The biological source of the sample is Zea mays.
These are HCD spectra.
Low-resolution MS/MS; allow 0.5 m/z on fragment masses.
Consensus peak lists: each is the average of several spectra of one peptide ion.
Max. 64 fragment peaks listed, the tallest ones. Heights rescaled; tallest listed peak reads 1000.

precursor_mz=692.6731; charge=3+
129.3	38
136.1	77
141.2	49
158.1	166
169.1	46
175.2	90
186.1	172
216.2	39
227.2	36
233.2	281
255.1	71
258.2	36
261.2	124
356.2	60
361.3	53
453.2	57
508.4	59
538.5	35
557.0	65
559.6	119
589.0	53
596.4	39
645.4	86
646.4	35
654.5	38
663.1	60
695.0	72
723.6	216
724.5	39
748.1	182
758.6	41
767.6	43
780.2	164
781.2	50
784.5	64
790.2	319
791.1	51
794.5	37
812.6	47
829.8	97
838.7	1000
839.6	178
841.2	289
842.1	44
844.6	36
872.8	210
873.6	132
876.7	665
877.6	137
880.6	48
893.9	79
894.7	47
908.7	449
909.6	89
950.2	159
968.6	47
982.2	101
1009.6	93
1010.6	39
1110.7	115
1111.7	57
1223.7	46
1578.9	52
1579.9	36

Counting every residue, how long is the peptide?
Residue count: 17.

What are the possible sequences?
NASQPPEEITHNIHFWR (99%)

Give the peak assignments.
a2+ or y1-NH3+ 158.1
b2-NH3+ 169.1
y1+ 175.2
b2+ 186.1
b3-H2O+ 255.1
y2+ 361.3
y3+ 508.4
y13+++ 559.6
y4+ 645.4
y4+ isotope 646.4
y5+ 758.6
y12++ 790.2
y13-H2O++ or y13-NH3++ 829.8
y13++ 838.7
y7+ 1009.6
y7+ isotope 1010.6
y8+ 1110.7
y8+ isotope 1111.7
y9+ 1223.7
y12+ 1578.9
y12+ isotope 1579.9

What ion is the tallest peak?
It is y13++ at m/z 838.7: the last 13 residues (PPEEITHNIHFWR), charge 2+.

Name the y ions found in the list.
y1, y2, y3, y4, y5, y7, y8, y9, y12 and y13.

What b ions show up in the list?
b2.

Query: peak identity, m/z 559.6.
You are looking at y13+++ at m/z 559.6, which corresponds to the last 13 residues (PPEEITHNIHFWR), charge 3+.